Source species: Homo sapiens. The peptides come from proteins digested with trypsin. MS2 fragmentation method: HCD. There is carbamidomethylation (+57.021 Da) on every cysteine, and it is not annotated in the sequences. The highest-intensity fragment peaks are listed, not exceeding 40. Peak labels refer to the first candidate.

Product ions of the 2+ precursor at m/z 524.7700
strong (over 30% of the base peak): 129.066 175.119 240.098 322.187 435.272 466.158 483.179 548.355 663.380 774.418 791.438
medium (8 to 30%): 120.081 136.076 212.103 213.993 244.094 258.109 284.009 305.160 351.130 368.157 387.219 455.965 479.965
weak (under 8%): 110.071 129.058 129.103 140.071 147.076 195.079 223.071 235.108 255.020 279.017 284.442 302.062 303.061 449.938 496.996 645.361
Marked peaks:
y1 175.119
y2 322.187
y3 435.272
y4 548.355
y5 663.380
y6 791.438
b2 258.109
y2-NH3 305.160
y6-NH3 774.418
y6-H2O++ 387.219
b2-H2O 240.098
b3-H2O 368.157
b4-H2O 483.179
internal QD 244.094
imm F 120.081
First choice: EQQDLLFR (confidence 0.90)
PTMs: none
Precursor mass error: -9.0 ppm
Share of listed intensity explained: 73%
Bond coverage: 6 of 7
Measured neutral mass: 1047.525 Da
Residues whose order the peaks leave open: E1-Q2